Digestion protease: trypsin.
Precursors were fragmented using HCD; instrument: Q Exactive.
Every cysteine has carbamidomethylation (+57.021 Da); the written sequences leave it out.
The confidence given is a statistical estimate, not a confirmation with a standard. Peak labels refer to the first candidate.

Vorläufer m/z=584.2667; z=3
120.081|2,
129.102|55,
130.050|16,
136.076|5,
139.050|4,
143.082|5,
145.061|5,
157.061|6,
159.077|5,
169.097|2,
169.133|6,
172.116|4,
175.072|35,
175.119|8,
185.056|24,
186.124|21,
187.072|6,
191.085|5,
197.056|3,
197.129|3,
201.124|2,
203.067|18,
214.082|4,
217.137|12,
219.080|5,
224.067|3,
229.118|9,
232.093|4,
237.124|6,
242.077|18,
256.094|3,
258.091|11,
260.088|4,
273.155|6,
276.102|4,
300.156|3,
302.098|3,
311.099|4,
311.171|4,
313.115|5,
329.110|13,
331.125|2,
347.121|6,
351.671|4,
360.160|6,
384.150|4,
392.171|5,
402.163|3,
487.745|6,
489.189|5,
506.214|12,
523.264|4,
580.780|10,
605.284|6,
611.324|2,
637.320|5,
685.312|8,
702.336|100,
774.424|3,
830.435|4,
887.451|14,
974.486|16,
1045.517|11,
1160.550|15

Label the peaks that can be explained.
175.119  y1
392.171  y3
506.214  y4
605.284  y5
702.336  y6
351.671  y6^2
830.435  y7
887.451  y8
974.486  y9
487.745  y9^2
1045.517  y10
523.264  y10^2
1160.550  y11
580.780  y11^2
637.320  y12^2
203.067  b2
260.088  b3
347.121  b4
489.189  y4-NH3
685.312  y6-NH3
185.056  b2-H2O
242.077  b3-H2O
329.110  b4-H2O
175.072  a2
232.093  a3
145.061  internal-SG
159.077  internal-AS
169.133  internal-PV-CO
186.124  internal-GK
187.072  internal-DA
191.085  internal-SM-CO
197.129  internal-PV
201.124  internal-ID-CO
219.080  internal-SM
229.118  internal-ID
258.091  internal-GSM-H2O
273.155  internal-SGK
276.102  internal-GSM
300.156  internal-IDA
311.171  internal-PVN
331.125  internal-DASG
360.160  internal-MID

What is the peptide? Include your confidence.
{"DSGSMIDASGKPVNGCR": "confident"}

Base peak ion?
What appears at m/z 702.336 is y6, namely the last 6 residues (PVNGCR), charge 1+.

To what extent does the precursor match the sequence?
Error +0.5 ppm vs. calculated m/z 584.2664.

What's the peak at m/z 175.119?
The peak at m/z 175.119 is y1: the last residue (R), charge 1+.